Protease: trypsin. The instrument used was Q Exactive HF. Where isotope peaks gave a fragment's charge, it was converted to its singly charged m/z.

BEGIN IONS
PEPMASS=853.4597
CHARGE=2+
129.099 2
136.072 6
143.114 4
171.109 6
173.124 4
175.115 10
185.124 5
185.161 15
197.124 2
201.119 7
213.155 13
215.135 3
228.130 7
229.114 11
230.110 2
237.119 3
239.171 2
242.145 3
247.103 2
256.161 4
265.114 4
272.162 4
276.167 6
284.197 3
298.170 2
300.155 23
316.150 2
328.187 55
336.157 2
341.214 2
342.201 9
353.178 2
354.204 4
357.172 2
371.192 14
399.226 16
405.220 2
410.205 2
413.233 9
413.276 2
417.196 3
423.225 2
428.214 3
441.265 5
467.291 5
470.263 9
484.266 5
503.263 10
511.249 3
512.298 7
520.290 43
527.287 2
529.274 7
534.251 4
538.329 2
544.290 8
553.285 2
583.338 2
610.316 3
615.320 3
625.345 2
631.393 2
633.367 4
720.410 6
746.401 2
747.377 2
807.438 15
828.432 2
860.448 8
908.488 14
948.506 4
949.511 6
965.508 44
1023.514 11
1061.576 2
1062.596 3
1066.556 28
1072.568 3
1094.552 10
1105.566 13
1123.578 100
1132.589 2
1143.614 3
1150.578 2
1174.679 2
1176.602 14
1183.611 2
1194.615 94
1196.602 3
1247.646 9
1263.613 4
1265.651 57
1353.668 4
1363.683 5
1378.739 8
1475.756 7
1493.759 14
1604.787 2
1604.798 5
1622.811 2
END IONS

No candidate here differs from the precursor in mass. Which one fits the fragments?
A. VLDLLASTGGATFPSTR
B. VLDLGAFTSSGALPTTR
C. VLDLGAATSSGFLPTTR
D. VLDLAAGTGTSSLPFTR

D

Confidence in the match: 0.99
Peak labels: 276.167 y2, 300.155 internal DLA, 328.187 b3, 342.201 internal LDL, 371.192 internal DLAA, 405.220 y3-H2O, 503.263 y4-NH3, 520.290 y4, 553.285 y11-H2O++, 633.367 y5, 720.410 y6, 747.377 y15++, 807.438 y7, 908.488 y8, 965.508 y9, 1066.556 y10, 1105.566 y11-H2O, 1123.578 y11, 1176.602 y12-H2O, 1194.615 y12, 1247.646 y13-H2O, 1265.651 y13, 1378.739 y14, 1475.756 y15-H2O, 1493.759 y15